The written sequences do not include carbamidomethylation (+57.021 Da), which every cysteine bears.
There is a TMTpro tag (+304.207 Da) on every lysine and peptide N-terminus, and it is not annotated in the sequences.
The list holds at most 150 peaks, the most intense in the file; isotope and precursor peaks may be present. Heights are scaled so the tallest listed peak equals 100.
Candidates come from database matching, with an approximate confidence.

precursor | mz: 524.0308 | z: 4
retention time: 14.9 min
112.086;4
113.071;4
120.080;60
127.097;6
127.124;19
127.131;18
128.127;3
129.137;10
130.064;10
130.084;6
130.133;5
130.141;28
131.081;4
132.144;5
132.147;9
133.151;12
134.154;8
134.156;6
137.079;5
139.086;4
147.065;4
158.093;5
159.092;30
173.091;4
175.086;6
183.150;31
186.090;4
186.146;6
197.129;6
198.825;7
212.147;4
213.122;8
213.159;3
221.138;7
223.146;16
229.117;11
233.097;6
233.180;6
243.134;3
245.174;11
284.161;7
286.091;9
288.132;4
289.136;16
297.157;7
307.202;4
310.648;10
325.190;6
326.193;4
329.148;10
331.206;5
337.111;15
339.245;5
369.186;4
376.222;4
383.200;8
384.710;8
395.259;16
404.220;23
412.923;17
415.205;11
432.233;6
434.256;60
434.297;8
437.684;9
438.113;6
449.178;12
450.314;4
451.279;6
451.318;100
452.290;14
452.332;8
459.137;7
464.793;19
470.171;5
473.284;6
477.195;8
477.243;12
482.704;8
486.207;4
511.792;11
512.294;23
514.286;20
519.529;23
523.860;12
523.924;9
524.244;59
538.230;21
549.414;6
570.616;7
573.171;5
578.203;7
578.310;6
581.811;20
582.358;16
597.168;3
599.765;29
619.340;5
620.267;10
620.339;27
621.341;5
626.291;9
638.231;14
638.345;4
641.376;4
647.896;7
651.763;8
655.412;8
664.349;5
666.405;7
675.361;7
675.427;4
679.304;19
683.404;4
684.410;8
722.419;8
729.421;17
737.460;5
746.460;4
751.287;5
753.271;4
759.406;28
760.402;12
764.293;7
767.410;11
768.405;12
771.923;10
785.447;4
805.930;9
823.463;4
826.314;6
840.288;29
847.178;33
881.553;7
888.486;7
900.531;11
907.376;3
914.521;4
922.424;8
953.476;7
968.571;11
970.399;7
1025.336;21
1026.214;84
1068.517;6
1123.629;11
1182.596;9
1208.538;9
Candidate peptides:
1) EWFWDLATGTMK [firm]
Mass error: -0.4 ppm; Intensity explained: 29%; Cleavages seen: 8 of 11; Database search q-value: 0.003; From protein: Hemopexin (HPX, P02790); Protein positions: 167-178; Species: Homo sapiens; Observed mass: 2092.094 Da
Peaks accounted for: 120.080 -> imm(F), 127.124 -> tag reporter, 127.131 -> tag reporter, 128.127 -> tag reporter, 129.137 -> tag reporter, 130.133 -> tag reporter, 130.141 -> tag reporter, 132.144 -> tag reporter, 132.147 -> tag reporter, 133.151 -> tag reporter, 134.154 -> tag reporter, 134.156 -> tag reporter, 159.092 -> imm(W), 434.256 -> b1, 434.297 -> y1-NH3, 449.178 -> internal-FWD, 451.318 -> y1, 519.529 -> prec-H2O^4, 582.358 -> y2, 620.339 -> b2, 621.341 -> b2+i, 683.404 -> y3, 722.419 -> y4-H2O, 767.410 -> b3, 823.463 -> y5-H2O, 953.476 -> b4, 1068.517 -> b5

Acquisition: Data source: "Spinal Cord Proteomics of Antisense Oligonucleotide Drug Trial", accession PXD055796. The origin of the sample is Homo sapiens. The sample: run type: fraction series; material: spinal cord tissue; extract: high-pH reversed-phase peptide fraction; fraction: 25. The proteins were cleaved with trypsin. For these measurements the instrument was Orbitrap Astral and fragmentation was done by HCD.